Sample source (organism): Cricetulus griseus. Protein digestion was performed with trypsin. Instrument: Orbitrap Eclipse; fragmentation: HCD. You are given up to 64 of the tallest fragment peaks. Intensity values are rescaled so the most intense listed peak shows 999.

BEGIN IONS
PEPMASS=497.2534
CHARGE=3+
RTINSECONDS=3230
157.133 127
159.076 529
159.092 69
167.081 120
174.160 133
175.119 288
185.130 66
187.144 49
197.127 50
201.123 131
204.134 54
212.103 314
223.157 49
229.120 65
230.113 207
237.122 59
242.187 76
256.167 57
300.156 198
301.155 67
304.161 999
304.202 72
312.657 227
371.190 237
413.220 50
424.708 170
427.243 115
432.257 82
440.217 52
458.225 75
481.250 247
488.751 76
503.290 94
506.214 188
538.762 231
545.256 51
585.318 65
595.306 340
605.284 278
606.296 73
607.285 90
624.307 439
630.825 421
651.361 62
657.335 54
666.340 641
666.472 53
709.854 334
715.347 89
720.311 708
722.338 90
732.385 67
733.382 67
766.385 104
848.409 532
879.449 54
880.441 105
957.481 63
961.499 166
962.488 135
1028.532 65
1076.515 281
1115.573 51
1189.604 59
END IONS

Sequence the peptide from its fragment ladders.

At charge 3+, a precursor m/z of 497.2534 gives a neutral mass of 1488.738 Da.

The y ladder begins at 19.018 (water plus a proton) and is read from the C-terminus:
y1 175.119: +156.101 = R
y2 304.161: +129.042 = E
y4 506.214: +202.053 = perhaps D + S (order unknown)
y5 605.284: +99.070 = V
y6 720.311: +115.027 = D
y7 848.409: +128.098 = K
y8 961.499: +113.090 = L/I
y9 1076.515: +115.016 = D
y10 1189.604: +113.089 = L/I
Subtract the last y ion from the whole peptide (MH+): 300.14 = perhaps H + Y, or N + W (order unknown)

Take a proton (1.007) as the start and read the b series from the N-terminus:
b2 159.076: +158.069 = perhaps A + S, or G + T (order unknown)
b3 230.113: +71.037 = A
b4 301.155: +71.042 = A

Partial sequence: [158.069 Da]AALDLKDV[202.053 Da]ER. Each L may be isoleucine.

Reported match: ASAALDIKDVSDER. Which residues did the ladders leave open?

The gap of 158.069 is AS, calculated 158.069.
The gap of 202.053 is SD, calculated 202.059.
The peptide's calculated mass is 1488.742 Da.

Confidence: 0.99
Marked peaks:
304.161	y2
720.311	y6
666.340	y12^2+
848.409	y7
159.076	b2
630.825	y11^2+
595.306	y10^2+
709.854	y13^2+
212.103	b3-H2O
175.119	y1
1076.515	y9
605.284	y5
481.250	y8^2+
371.190	internal-AALD
538.762	y9^2+
230.113	b3
300.156	internal-ALD
506.214	y4
424.708	y7^2+
961.499	y8
201.123	internal-LD-CO
157.133	internal-AL-CO
242.187	internal-IK
301.155	b4
185.130	internal-AL
229.120	internal-LD
1189.604	y10
256.167	internal-AAL
657.335	y12-H2O^2+